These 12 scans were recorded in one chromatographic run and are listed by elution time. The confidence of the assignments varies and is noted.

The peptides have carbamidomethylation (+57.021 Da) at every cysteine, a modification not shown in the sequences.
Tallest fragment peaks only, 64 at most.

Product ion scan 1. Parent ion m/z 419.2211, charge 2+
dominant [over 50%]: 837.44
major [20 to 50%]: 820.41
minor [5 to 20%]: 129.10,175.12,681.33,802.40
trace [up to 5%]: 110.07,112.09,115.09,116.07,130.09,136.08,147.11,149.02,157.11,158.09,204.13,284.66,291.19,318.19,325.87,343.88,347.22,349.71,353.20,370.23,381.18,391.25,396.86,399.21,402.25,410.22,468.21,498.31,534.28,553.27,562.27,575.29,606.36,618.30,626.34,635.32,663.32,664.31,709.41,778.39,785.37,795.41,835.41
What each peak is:
837.44	parent
175.12	y1
681.33	y6
562.27	b5
553.27	y5
112.09	immonium R-NH3
136.08	immonium Y
157.11	y1-H2O
534.28	a5
158.09	y1-NH3
663.32	b6
410.22	parent-H2O(2+)
399.21	b4
635.32	a6
Leading candidate: RQGGYTR
Estimated confidence: probable, 90%

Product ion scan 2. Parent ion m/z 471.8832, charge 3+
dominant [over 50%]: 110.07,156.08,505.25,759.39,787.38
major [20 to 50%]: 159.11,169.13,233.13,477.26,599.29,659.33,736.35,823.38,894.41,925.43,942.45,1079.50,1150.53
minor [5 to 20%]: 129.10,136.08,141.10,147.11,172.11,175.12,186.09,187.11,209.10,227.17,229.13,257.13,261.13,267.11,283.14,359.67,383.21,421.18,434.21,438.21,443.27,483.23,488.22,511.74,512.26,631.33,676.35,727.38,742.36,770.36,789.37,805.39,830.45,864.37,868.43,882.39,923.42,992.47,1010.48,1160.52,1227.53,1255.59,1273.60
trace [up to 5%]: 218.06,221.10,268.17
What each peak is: none
Leading candidate: no reliable match

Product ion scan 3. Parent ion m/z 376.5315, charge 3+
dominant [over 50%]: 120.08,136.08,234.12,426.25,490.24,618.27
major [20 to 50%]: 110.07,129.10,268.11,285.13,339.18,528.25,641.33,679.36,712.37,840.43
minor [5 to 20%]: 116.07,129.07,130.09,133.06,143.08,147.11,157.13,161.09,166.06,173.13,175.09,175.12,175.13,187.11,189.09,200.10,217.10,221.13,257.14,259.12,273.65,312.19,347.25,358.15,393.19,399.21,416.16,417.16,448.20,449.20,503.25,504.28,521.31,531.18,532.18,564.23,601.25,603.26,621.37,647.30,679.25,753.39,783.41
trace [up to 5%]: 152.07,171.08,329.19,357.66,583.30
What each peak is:
840.43	y8
641.33	y5
110.07	immonium H
712.37	y6
528.25	y4
175.12	y1
399.21	y3
161.09	a2
189.09	b2
783.41	y7
171.08	b2-H2O
Leading candidate: STVGAALEHSR
Estimated confidence: secure, 99%

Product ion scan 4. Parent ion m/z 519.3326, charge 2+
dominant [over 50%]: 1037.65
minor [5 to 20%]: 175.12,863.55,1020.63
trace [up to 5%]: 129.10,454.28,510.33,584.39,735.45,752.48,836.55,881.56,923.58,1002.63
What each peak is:
1037.65	parent
863.55	b8
175.12	y1
584.39	y5
923.58	y8-NH3
510.33	parent-H2O(2+)
454.28	b4
836.55	y7-NH3
735.45	b7
Leading candidate: PSLRPALKR
Estimated confidence: probable, 90%

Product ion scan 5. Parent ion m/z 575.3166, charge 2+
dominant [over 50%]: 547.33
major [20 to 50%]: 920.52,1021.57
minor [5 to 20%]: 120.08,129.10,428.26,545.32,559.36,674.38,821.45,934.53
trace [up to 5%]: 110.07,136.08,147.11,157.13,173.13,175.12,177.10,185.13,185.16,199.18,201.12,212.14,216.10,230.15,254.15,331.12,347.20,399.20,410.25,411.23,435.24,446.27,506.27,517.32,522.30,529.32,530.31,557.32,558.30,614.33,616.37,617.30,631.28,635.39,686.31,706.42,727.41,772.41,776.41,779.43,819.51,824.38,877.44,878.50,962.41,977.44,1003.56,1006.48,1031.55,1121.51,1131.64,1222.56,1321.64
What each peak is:
934.53	y8
706.42	y6
175.12	y1
136.08	immonium Y
216.10	b2
819.51	y7
331.12	b3
635.39	y5
522.30	y4
Leading candidate: SQDIALIAYR
Estimated confidence: probable, 90%

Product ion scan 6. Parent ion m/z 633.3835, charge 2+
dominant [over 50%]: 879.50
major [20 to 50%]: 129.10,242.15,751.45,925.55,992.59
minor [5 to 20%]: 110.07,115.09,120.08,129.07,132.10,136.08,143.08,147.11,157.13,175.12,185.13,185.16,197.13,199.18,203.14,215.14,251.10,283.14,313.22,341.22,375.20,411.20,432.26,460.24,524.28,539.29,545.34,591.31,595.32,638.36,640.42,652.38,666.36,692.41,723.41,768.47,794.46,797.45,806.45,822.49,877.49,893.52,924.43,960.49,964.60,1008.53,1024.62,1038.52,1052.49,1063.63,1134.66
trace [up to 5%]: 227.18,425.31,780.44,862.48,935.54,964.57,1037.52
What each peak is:
879.50	b9
751.45	b8
242.15	b3
925.55	y9
992.59	b10
203.14	y2
341.22	b4
132.10	y1
411.20	int(PGQQ)
595.32	int(PGQQLA)
797.45	y8
524.28	int(PGQQL)
1063.63	b11
313.22	a4
143.08	int(AA)
185.13	y2-H2O
964.60	a10
283.14	int(PGQ)
1024.62	y10
1134.66	b12
129.07	b2
115.09	int(AA-CO)
862.48	b9-NH3
Leading candidate: GALVKPGQQLAAL
Estimated confidence: secure, 99%

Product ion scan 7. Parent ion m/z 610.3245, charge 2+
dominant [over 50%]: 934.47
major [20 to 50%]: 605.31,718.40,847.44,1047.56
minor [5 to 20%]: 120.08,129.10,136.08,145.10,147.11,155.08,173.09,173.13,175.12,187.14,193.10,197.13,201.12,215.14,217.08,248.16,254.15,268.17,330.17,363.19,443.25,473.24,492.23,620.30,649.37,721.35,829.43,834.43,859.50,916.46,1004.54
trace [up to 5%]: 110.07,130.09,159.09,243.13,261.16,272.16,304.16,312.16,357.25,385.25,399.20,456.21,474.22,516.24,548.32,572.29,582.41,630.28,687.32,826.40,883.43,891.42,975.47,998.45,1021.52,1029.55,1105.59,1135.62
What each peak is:
934.47	y8
1047.56	y9
718.40	y6
847.44	y7
605.31	y5
187.14	int(TI-CO)
248.16	y2
492.23	y4
173.09	b2
145.10	a2
268.17	b3-H2O
330.17	int(ISE)
363.19	y3
215.14	int(TI)
147.11	y1
916.46	y8-H2O
129.10	y1-H2O
201.12	int(IS)
155.08	b2-H2O
443.25	int(ISEL)
217.08	int(SE)
829.43	y7-H2O
197.13	int(TI-H2O)
173.13	int(IS-CO)
312.16	int(ISE-H2O)
243.13	int(EL)
1029.55	y9-H2O
130.09	y1-NH3
474.22	y4-H2O
Leading candidate: ATISELLEDTK
Estimated confidence: secure, 99%

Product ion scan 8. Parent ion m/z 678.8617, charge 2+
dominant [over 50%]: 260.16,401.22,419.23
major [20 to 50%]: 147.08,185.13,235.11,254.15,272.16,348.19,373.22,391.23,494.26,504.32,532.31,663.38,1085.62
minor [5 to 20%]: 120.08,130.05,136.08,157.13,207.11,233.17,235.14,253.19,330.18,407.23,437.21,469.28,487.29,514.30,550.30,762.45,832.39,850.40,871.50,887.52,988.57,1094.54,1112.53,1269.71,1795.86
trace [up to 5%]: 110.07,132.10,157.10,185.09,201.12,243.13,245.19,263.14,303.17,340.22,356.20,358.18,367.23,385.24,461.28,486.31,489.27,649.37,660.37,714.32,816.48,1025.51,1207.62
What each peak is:
1094.54	b10-H2O
762.45	y7-H2O
136.08	immonium Y
235.14	a2
1112.53	b10
110.07	immonium H
714.32	b6
263.14	b2
1025.51	b9
245.19	y2
1207.62	b11-H2O
132.10	y1
Leading candidate: VYAENHPTLSLL
Estimated confidence: uncertain, 60%

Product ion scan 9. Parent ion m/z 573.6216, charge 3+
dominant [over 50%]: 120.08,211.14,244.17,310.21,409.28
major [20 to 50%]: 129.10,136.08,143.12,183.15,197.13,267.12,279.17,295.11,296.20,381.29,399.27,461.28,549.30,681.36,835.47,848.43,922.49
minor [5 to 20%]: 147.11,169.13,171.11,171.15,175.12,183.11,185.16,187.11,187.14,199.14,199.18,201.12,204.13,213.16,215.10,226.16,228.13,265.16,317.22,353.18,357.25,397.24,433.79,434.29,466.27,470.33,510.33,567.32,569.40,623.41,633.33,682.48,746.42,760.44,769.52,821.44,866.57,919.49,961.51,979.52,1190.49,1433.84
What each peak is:
129.10	y1-H2O
760.44	y7
147.11	y1
317.22	y3
187.11	y2-NH3
204.13	y2
Leading candidate: MNLEEDNIGCIILGK
Estimated confidence: favoured, 70%

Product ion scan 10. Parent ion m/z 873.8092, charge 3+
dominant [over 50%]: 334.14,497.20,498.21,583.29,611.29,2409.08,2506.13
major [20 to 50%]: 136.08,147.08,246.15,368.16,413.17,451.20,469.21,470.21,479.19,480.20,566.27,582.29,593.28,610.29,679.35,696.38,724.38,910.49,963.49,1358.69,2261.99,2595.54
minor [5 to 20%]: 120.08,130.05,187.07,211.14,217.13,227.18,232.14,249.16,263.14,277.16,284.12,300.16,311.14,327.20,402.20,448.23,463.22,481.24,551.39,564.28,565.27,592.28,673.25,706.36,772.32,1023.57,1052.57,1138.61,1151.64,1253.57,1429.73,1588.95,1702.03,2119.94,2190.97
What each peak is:
147.08	y1
246.15	y2
130.05	y1-NH3
1702.03	b16
1588.95	b15
1052.57	b10
1151.64	b11
327.20	b3
Leading candidate: VLNINELANAVKPIVLPGEEMEVQ
Estimated confidence: probable, 90%

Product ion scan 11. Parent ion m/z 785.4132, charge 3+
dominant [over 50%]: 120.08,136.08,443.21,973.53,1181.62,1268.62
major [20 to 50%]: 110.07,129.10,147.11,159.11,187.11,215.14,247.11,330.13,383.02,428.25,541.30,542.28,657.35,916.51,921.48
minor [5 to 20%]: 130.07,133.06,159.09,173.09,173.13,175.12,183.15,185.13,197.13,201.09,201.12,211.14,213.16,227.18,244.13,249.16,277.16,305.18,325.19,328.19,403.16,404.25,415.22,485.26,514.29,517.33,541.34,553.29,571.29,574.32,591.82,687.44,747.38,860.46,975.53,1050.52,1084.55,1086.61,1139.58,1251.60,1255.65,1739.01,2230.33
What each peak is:
973.53	y11
443.21	b4
1268.62	b11
120.08	immonium F
542.28	b5
129.10	y1-H2O
215.14	a2
916.51	y10
147.11	y1
110.07	immonium H
305.18	y3
1139.58	b10
1050.52	b9-H2O
404.25	y4
514.29	a5
517.33	y5
1086.61	y12
687.44	y7
415.22	a4
Leading candidate: ELEAVEHIFAELGGGDGLLVASK
Estimated confidence: secure, 99%

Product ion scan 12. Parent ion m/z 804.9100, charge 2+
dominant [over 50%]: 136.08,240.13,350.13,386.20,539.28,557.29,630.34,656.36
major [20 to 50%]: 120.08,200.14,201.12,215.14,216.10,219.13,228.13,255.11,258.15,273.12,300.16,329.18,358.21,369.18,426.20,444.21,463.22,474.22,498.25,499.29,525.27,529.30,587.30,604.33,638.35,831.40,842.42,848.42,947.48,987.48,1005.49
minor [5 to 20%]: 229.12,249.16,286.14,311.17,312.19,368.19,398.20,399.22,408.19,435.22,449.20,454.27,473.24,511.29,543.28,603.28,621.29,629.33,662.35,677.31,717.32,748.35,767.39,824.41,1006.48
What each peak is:
240.13	b3-H2O
557.29	b6
386.20	int(IGTN)
656.36	b7
350.13	int(GEY)
539.28	b6-H2O
136.08	immonium Y
426.20	b5-H2O
444.21	b5
300.16	int(LAD)
200.14	int(NL-CO)
219.13	y2
1005.49	b10
258.15	b3
329.18	b4
273.12	int(GTN)
638.35	b7-H2O
228.13	int(NL)
987.48	b10-H2O
842.42	b9
216.10	int(TN)
529.30	a6
604.33	y6
587.30	y6-NH3
463.22	int(GEYI)
201.12	y2-H2O
255.11	int(GTN-H2O)
474.22	y5-NH3
435.22	int(YIGT)
824.41	b9-H2O
767.39	y7
286.14	int(VGE)
473.24	y5-H2O
229.12	int(DL)
449.20	int(VGEY)
399.22	int(ADLV)
311.17	b4-H2O
Leading candidate: GSLADLVGEYIGTNLS
Estimated confidence: secure, 99%

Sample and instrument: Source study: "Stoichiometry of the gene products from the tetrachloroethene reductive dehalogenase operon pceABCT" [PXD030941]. Digest: trypsin. The experiment used Orbitrap Exploris 480 as its mass spectrometer.